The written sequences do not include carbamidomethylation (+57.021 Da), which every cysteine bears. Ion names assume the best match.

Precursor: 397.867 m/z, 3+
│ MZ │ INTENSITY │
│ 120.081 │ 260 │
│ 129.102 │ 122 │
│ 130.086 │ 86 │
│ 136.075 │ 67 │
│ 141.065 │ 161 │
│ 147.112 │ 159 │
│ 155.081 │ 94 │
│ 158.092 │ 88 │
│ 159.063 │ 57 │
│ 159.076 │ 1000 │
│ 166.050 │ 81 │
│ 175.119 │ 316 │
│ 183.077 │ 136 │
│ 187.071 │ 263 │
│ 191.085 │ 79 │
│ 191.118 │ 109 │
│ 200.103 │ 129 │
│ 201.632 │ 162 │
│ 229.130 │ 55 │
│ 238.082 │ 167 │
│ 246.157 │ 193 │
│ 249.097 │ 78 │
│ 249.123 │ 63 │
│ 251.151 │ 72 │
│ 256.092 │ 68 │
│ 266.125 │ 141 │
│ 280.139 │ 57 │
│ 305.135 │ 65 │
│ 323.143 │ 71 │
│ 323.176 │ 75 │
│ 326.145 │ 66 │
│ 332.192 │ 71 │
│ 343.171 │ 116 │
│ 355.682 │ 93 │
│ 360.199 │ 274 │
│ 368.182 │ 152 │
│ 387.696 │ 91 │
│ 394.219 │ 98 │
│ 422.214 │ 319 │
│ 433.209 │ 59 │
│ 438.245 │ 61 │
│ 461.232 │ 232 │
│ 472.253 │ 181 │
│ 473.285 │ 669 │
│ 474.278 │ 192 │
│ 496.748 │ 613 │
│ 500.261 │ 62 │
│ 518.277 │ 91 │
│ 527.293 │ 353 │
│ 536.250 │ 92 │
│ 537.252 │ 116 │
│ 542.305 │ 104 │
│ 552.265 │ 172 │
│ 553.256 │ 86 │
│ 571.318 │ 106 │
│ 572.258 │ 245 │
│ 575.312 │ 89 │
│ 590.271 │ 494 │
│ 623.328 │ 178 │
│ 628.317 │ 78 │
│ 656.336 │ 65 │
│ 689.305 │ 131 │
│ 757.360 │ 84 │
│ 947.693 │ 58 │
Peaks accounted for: 175.119 = y1+, 246.157 = y2+, 201.632 = y3++, 323.176 = y5++, 387.696 = y6++, 461.232 = y7++, 496.748 = y8++, 200.103 = b2+, 158.092 = y1-NH3+, 229.130 = y2-NH3+, 500.261 = y4-NH3+, 628.317 = y5-NH3+, 757.360 = y6-NH3+, 552.265 = y9-NH3++, 183.077 = b2-NH3+, 343.171 = DRA internal, 120.081 = F immonium
Candidates, best first: {"AQAFEQDRAR": 0.99}
Theoretical neutral mass: 1190.5792 Da | Observed mass: 1190.579 Da

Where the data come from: Proteolysis: trypsin. Precursors were fragmented using HCD; instrument: Q Exactive.